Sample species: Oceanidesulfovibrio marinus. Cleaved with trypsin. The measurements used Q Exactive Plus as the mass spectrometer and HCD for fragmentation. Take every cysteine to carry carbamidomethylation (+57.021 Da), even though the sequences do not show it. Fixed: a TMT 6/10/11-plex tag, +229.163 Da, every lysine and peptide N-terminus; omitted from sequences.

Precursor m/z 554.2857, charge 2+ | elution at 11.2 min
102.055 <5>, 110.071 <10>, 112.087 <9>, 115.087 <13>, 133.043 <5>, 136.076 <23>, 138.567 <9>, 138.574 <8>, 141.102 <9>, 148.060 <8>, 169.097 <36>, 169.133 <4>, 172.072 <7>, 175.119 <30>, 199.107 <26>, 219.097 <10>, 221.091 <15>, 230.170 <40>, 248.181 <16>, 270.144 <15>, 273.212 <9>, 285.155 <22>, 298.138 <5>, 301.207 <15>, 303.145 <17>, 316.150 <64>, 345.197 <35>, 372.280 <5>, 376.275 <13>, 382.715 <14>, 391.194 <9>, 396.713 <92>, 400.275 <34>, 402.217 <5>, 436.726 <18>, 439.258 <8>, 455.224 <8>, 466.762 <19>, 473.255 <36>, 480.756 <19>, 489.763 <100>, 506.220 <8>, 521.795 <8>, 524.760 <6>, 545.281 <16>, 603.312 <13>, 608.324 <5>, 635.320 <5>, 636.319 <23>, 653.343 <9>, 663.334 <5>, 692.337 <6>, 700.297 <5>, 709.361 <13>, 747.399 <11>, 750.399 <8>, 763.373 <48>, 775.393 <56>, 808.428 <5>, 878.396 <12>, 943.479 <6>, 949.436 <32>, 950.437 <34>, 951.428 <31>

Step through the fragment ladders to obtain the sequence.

The 2+ precursor ion, m/z 554.2857, has neutral mass 1106.557 Da.

Start at 19.018 (water plus a proton) and follow the y series from the C-terminus:
y1 148.060: +129.042 = E
y2 219.097: +71.037 = A
y3 316.150: +97.053 = P
y5 635.320: +319.170 = a gap, perhaps R + Y
y? 763.373: +128.053 = a gap, perhaps Q, or A + G
Beyond the last y ion, up to the whole peptide (MH+): 344.19 = D with the terminal +229.16

Start at 1.007 (a proton) and follow the b series from the N-terminus:
b1 345.197: +344.190 = D with the terminal +229.16
b2 402.217: +57.020 = G
b3 473.255: +71.038 = A
b4 636.319: +163.064 = Y

Given the precursor mass, the b ion at 636.319 and the y ion at 316.150 break bonds that are 156.10 apart: R

The peptide DGAYRPAE is the match, with a theoretical mass of 1106.556 Da.

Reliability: 0.99
Annotation:
102.055 → imm. E
112.087 → imm. R-NH3
136.076 → imm. Y
148.060 → y1
219.097 → y2
230.170 → intact tag
298.138 → y3-H2O
316.150 → y3
345.197 → b1
396.713 → b5++
402.217 → b2
436.726 → b6-NH3++
455.224 → y4-NH3
473.255 → b3
480.756 → b7++
545.281 → precursor-H2O++
608.324 → a4
635.320 → y5
636.319 → b4
763.373 → y7
775.393 → b5-NH3
943.479 → b7-NH3